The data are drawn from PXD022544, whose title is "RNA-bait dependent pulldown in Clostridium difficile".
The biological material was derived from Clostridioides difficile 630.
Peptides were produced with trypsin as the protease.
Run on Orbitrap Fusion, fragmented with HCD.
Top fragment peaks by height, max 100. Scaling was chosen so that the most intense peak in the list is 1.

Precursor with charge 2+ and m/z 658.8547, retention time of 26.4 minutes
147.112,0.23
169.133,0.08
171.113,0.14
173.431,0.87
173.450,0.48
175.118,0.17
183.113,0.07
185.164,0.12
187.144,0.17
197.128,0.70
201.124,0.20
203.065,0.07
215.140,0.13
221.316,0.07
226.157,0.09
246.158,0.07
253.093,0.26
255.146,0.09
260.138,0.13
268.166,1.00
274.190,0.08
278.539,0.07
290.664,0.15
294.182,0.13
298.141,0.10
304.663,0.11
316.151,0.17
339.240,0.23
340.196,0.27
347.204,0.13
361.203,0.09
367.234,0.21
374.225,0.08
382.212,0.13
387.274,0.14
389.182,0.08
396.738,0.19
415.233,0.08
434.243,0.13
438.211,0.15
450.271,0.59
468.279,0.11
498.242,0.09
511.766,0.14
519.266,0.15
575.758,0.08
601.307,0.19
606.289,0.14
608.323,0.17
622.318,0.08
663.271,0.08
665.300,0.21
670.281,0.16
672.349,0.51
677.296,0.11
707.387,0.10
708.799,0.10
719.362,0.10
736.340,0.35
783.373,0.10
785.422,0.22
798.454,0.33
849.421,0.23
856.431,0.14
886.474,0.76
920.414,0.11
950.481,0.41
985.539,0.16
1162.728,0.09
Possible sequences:
- [+26.0157]-LGAVTIATNM[+15.9949]AGR 0.90
Mods: an acetaldehyde adduct on the N-terminus and oxidation on M10
Theoretical neutral mass: 1315.6918 Da
Precursor mass error: +2.3 ppm
Matched intensity: 40%
Bonds covered: 7 of 12
Source protein: Protein translocase subunit SecA 1 (secA1, Q18CN0)
Residues: 476-488
Order not fixed by the main ion series: L1-G2, T8-G12
What each peak is: 169.133 = a2, 175.118 = y1, 197.128 = b2, 268.166 = b3, 339.240 = a4, 367.234 = b4, 450.271 = b5-H2O, 468.279 = b5, 601.307 = y6-CH4SO, 665.300 = y6, 736.340 = y7, 785.422 = y8-CH4SO, 849.421 = y8, 886.474 = y9-CH4SO, 950.481 = y9, 985.539 = y10-CH4SO